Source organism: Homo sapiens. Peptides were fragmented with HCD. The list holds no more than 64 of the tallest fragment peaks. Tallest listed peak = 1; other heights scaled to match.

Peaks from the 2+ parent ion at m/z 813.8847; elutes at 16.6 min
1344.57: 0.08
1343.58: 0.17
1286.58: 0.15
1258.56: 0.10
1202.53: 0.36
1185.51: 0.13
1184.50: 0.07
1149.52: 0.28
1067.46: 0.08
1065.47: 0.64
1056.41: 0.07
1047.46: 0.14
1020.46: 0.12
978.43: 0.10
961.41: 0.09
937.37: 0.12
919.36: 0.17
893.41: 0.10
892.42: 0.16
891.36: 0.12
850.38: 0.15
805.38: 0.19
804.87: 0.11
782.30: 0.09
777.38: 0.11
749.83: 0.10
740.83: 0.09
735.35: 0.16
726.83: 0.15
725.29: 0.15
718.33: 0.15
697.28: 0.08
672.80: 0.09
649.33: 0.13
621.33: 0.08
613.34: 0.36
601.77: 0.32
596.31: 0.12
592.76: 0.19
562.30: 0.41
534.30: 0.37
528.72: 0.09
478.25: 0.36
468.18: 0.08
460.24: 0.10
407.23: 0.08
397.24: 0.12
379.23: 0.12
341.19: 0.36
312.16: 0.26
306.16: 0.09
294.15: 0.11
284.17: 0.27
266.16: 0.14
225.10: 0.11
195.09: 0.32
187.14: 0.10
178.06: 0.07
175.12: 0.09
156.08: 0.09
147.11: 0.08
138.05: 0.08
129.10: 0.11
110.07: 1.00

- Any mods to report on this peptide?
  Yes; cyclisation to pyroglutamate on the N-terminus.

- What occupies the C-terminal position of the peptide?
  K, that is, lysine.

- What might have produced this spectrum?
  (pyro)-QVTIHSQDQEHGHK
Probability: 0.99

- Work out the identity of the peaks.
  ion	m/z
immonium H	110.07
y9+	1065.47
b5+	562.30
a5+	534.30
y4+	478.25
y3+	341.19
y10+	1202.53
y10++	601.77
internal-HG	195.09
b10+	1149.52
y2+	284.17
b3+	312.16
y10-H2O++	592.76
precursor-NH3++	805.38
b12+	1343.58
y6+	735.35
b8+	892.42
b11+	1286.58
y6-NH3+	718.33
y7+	850.38
y2-H2O+	266.16
y9-H2O+	1047.46
y10-NH3+	1185.51
b6+	649.33
b3-H2O+	294.15
internal-HS	225.10
b7+	777.38
precursor-H2O++	804.87
y1-H2O+	129.10
y8+	978.43
y4-H2O+	460.24
y8-NH3+	961.41
b13++	740.83
a6+	621.33
b4-H2O+	407.23
internal-HSQD	468.18
y1+	147.11

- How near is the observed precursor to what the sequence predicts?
  The m/z calculates to 813.8846, so the error is +0.1 ppm.

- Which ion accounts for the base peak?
  m/z 110.07 is identified as immonium H, representing the immonium ion of histidine.